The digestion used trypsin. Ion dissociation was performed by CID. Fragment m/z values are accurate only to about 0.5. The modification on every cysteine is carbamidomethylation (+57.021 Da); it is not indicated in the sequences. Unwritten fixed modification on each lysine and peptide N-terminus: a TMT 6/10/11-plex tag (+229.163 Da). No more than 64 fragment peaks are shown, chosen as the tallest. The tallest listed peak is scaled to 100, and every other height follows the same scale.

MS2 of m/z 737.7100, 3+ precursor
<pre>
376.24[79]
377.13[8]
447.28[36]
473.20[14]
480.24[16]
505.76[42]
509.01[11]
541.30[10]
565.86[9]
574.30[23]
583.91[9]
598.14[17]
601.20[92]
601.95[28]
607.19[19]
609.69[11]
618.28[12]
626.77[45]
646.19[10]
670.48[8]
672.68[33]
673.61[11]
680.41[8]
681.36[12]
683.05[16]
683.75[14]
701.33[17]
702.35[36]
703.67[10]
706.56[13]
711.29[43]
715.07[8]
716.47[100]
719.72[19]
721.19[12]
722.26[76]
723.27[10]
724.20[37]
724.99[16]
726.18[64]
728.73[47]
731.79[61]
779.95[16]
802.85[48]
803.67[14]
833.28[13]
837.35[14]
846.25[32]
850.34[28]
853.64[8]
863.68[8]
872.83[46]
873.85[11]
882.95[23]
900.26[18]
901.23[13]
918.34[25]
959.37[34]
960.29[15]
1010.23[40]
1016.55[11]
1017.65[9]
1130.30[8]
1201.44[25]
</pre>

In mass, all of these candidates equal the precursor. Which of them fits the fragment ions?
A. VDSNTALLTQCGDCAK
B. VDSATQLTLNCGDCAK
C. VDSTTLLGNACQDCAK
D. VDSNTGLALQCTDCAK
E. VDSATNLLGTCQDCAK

VDSTTLLGNACQDCAK, listed as C.

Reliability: 99%
Fragment assignments: y1 +K 376.24, y2 +A 447.28, y3 +C 607.19, y4 +D 722.26, y5 +Q 850.34, y6 +C 1010.23, y6^2 505.76, y7^2 +A 541.30, y8^2 +N 598.14, y9^2 +G 626.77, y10^2 +L 683.05, b6 846.25, b7 +L 959.37, b8 +G 1016.55, b8^2 509.01, b9 +N 1130.30, b9^2 565.86, b10 +A 1201.44, b10^2 601.20, b11^2 +C 681.36, b13^2 +QD 802.85, b14^2 +C 882.95, b15^2 +A 918.34, y5-NH3 833.28, b5-H2O 715.07, parent-H2O^3 731.79, y1 isotope 377.13, y4 isotope 723.27, b7 isotope 960.29, b8 isotope 1017.65